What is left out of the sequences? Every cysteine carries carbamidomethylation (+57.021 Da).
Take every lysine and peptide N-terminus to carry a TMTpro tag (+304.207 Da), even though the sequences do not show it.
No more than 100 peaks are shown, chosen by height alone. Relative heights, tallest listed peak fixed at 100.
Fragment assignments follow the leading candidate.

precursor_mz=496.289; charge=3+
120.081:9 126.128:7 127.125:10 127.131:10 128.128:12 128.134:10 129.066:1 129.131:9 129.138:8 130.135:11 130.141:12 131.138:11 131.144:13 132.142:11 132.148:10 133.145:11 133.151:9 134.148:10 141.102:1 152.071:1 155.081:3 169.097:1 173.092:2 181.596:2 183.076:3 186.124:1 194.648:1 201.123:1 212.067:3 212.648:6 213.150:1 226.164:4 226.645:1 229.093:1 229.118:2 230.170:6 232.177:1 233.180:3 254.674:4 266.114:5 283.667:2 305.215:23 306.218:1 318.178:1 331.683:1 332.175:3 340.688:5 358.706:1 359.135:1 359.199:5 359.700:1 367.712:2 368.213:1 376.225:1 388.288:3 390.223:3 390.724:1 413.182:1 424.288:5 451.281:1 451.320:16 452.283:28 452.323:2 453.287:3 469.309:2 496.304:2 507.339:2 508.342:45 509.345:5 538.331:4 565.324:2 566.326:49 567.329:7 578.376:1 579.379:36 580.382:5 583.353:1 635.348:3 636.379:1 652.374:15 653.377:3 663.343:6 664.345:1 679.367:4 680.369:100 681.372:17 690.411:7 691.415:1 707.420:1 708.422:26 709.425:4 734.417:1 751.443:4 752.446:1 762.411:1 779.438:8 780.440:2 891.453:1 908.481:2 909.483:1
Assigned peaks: 120.081 imm(F), 126.128 reporter ion, 127.125 reporter ion, 127.131 reporter ion, 128.128 reporter ion, 128.134 reporter ion, 129.066 AG internal, 129.131 reporter ion, 129.138 reporter ion, 130.135 reporter ion, 130.141 reporter ion, 131.138 reporter ion, 131.144 reporter ion, 132.142 reporter ion, 132.148 reporter ion, 133.145 reporter ion, 133.151 reporter ion, 134.148 reporter ion, 201.123 VE-CO internal, 226.164 y1++, 229.093 NN internal, 229.118 VE internal, 254.674 y2++, 305.215 cleaved tag, 306.218 cleaved tag isotope, 424.288 a1+, 451.320 y1+, 452.283 b1+, 452.323 y1+ isotope, 453.287 b1+ isotope, 508.342 y2+, 509.345 y2+ isotope, 538.331 a2+, 566.326 b2+, 567.329 b2+ isotope, 579.379 y3+, 580.382 y3+ isotope, 652.374 a3+, 653.377 a3+ isotope, 663.343 b3-NH3+, 664.345 b3-NH3+ isotope, 680.369 b3+, 681.372 b3+ isotope, 690.411 y4-H2O+, 691.415 y4-H2O+ isotope, 708.422 y4+, 709.425 y4+ isotope, 751.443 a4+, 752.446 a4+ isotope, 762.411 b4-NH3+, 779.438 b4+, 780.440 b4+ isotope, 891.453 b5-NH3+, 908.481 b5+, 909.483 b5+ isotope
Putative IDs:
1. FNNVEAGK: 99%
Monoisotopic mass: 1485.8437 Da
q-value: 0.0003
Observed mass: 1485.845 Da

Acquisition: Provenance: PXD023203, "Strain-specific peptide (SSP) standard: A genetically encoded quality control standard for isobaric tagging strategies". The sample was prepared from Mus musculus. Mouse liver proteins digested with trypsin, peptides labelled with TMTpro 16-plex, pooled 1:1 across channels, C18 SPE; Orbitrap Eclipse LC-MS with hrMS2, SPS-MS3 or RTS-MS3 acquisition, with or without FAIMS. Experimental condition: material: liver; mixed channels: liver from 8 mouse strains (129S1/SvImJ, A/J, C57BL/6J, CAST/EiJ, NOD/ShiLtJ, NZO/HlLtJ, PWK/PhJ, WSB/EiJ). Protein cleavage by trypsin. Precursors were fragmented using HCD; instrument: Orbitrap Eclipse.